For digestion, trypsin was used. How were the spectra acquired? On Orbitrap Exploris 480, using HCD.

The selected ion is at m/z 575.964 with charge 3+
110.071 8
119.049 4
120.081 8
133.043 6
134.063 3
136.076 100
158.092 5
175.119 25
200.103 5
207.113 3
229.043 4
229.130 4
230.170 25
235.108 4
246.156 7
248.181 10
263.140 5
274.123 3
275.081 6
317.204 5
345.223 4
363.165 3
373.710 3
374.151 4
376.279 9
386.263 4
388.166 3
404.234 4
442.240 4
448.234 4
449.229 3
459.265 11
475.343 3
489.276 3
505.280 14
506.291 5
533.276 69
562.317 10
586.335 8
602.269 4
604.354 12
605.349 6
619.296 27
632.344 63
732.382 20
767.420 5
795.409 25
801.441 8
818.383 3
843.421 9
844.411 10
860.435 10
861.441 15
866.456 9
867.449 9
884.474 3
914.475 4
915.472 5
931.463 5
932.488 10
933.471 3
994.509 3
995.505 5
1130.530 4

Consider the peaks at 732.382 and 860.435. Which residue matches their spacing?
A residue mass of 128.059, that of glutamine (Q), matches the observed gap of 128.053.

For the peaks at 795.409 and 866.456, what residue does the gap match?
Gap: 71.047 | Match: alanine (A) | Residue mass: 71.037

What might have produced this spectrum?
[+229.1629]-SSEVYAQLC[+57.0215]NVAR (99%)

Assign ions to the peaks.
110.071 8 unassigned
119.049 4 unassigned
120.081 8 unassigned
133.043 6 C(cam) immonium
134.063 3 unassigned
136.076 100 Y immonium
158.092 5 y1-NH3
175.119 25 y1
200.103 5 AQ internal
207.113 3 YA-CO internal
229.043 4 unassigned
229.130 4 y2-NH3
230.170 25 whole tag
235.108 4 YA internal
246.156 7 y2
248.181 10 unassigned
263.140 5 VY internal
274.123 3 LC[+57.0215] internal
275.081 6 C[+57.0215]N internal
317.204 5 b1
345.223 4 y3
363.165 3 YAQ internal
373.710 3 unassigned
374.151 4 C[+57.0215]NV internal
376.279 9 unassigned
386.263 4 unassigned
388.166 3 LC[+57.0215]N internal
404.234 4 b2
442.240 4 y4-NH3
448.234 4 unassigned
449.229 3 unassigned
459.265 11 y4
475.343 3 unassigned
489.276 3 unassigned
505.280 14 a3
506.291 5 unassigned
533.276 69 b3
562.317 10 unassigned
586.335 8 unassigned
602.269 4 y5-NH3
604.354 12 a4
605.349 6 unassigned
619.296 27 y5
632.344 63 b4
732.382 20 y6
767.420 5 unassigned
795.409 25 b5
801.441 8 unassigned
818.383 3 unassigned
843.421 9 y7-NH3
844.411 10 unassigned
860.435 10 y7
861.441 15 unassigned
866.456 9 b6
867.449 9 unassigned
884.474 3 unassigned
914.475 4 unassigned
915.472 5 unassigned
931.463 5 y8
932.488 10 unassigned
933.471 3 unassigned
994.509 3 b7
995.505 5 unassigned
1130.530 4 unassigned

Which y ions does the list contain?
y1, y2, y3, y4, y5, y6, y7 and y8.